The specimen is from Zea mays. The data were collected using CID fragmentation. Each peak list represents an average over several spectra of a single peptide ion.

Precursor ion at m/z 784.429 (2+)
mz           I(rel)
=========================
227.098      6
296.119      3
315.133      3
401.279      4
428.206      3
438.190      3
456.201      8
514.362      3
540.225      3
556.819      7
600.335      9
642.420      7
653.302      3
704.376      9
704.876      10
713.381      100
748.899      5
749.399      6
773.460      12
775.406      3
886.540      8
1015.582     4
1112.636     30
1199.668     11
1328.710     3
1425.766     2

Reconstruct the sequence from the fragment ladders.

For the precursor at m/z 784.429 in charge state 2+, the neutral mass is 1566.843 Da.

y series, reading in from the C-terminus, initial value water plus a proton (19.018):
y ion 401.279: +382.261 = unidentified residues
y ion 514.362: +113.083 = L/I
y ion 642.420: +128.058 = Q
y ion 773.460: +131.040 = M
y ion 886.540: +113.080 = L/I
y ion 1015.582: +129.042 = E
y ion 1112.636: +97.054 = P
y ion 1199.668: +87.032 = S
y ion 1328.710: +129.042 = E
y ion 1425.766: +97.056 = P
Last y ion to whole peptide (MH+): 142.08 = possibly A + A

Reading, N- to C-terminus: [142.08]PESPELMQL[382.261] (unresolved stretches are given as masses). Leu and Ile weigh the same, so both are written L.

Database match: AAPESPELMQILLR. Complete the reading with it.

The gap of 142.08 is AA, calculated 142.074.
The gap of 382.261 is LLR, calculated 382.269.
The peptide's calculated mass is 1566.844 Da.

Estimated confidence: 0.99
Ion assignments:
y3: 401.279
y4: 514.362
y5: 642.420
y6: 773.460
y7: 886.540
y8: 1015.582
y9: 1112.636
y9^2+: 556.819
y10: 1199.668
y10^2+: 600.335
y11: 1328.710
y12: 1425.766
y12^2+: 713.381
y13^2+: 748.899
b5: 456.201
y12-H2O^2+: 704.376
y12-NH3^2+: 704.876
b5-H2O: 438.190
a5: 428.206
parent-H2O^2+: 775.406
internal PE: 227.098
internal PESPE: 540.225
internal PESPEL: 653.302
y13^2+ iso1: 749.399